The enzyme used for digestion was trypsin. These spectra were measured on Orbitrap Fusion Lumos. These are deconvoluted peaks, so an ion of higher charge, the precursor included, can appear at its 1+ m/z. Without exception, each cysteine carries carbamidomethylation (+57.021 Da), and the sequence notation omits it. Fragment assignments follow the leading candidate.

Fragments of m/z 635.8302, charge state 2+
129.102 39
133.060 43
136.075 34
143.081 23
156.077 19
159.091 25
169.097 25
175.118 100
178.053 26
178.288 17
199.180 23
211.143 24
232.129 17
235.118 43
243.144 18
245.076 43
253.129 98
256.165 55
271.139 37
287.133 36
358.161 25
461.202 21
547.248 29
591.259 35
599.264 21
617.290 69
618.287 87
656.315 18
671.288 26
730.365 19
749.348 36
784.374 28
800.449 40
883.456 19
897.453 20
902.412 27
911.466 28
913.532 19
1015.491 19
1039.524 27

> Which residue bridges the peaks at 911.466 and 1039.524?
The gap comes to 128.058. The residue that fits is glutamine (Q), residue mass 128.059.

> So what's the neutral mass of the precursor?
M = (m/z − 1.00728) × 2 = 1269.646 Da.

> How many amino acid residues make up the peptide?
Length: 11 residues.

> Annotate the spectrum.
133.060 y1
232.129 y2
902.412 y7
1015.491 y8
143.081 b2
256.165 b3
911.466 b8
1039.524 b9
136.075 imm(Y)

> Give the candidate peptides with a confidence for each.
1. AALLNQHYQVN (confidence 0.99)

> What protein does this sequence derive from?
Bifunctional glutamate/proline--tRNA ligase (Eprs1, Q8CGC7), residues 217 to 227.

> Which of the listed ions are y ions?
y1, y2, y7 and y8.